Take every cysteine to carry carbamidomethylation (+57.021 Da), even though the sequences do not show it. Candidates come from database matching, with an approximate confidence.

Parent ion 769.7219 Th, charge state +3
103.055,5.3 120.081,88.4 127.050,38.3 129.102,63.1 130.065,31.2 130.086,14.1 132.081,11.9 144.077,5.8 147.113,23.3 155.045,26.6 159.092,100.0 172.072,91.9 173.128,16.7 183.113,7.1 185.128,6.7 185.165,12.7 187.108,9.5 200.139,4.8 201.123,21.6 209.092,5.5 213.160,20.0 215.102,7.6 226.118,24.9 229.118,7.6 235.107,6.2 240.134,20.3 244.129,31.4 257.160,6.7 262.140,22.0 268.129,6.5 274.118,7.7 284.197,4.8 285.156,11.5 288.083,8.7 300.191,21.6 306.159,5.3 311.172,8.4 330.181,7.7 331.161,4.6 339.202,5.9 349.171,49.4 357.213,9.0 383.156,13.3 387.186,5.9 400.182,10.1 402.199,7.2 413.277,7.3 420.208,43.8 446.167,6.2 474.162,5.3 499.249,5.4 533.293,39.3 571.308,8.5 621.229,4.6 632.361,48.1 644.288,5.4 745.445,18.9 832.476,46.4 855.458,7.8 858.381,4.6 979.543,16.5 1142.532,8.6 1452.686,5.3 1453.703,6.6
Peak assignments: 120.081 is imm. F; 129.102 is y1-H2O; 130.086 is y1-NH3; 144.077 is a2; 147.113 is y1; 155.045 is b2-NH3; 159.092 is imm. W; 172.072 is b2; 173.128 is internal SI-CO; 183.113 is internal SI-H2O; 185.128 is internal LA; 185.165 is internal IV-CO; 187.108 is internal DV-CO; 201.123 is internal SI; 213.160 is internal IV; 215.102 is internal DV; 229.118 is internal LD; 235.107 is internal FS; 244.129 is y2-H2O; 257.160 is a3; 262.140 is y2; 268.129 is b3-NH3; 284.197 is internal VLA; 285.156 is b3; 288.083 is internal N[Deamidated]GD; 300.191 is internal SIV; 331.161 is y3-H2O; 349.171 is y3; 357.213 is internal DKL; 383.156 is b4-NH3; 387.186 is internal LASD; 400.182 is b4; 402.199 is y4-H2O; 413.277 is internal SIVL; 420.208 is y4; 474.162 is internal N[Deamidated]GDW; 499.249 is b5; 533.293 is y5; 632.361 is y6; 745.445 is y7; 832.476 is y8; 855.458 is b8; 979.543 is y9; 1142.532 is b11
Candidate peptides:
#1 GNLDVDKLN[Deamidated]GDWFSIVLASDK [95%]
Formula: C103H159N25O35
Mass error: +0.4 ppm
Bonds covered: 15 of 20
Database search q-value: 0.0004
Source protein: RCG31930 (Mup4, A0A8I6A4R9)
Residues the ladder does not order: G1-N2, D6-L8, N9-D11

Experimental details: The biological source of the sample is Rattus norvegicus. Recorded for this sample: method: nanoLC-MS/MS, data-dependent acquisition, label-free. The protease used was trypsin.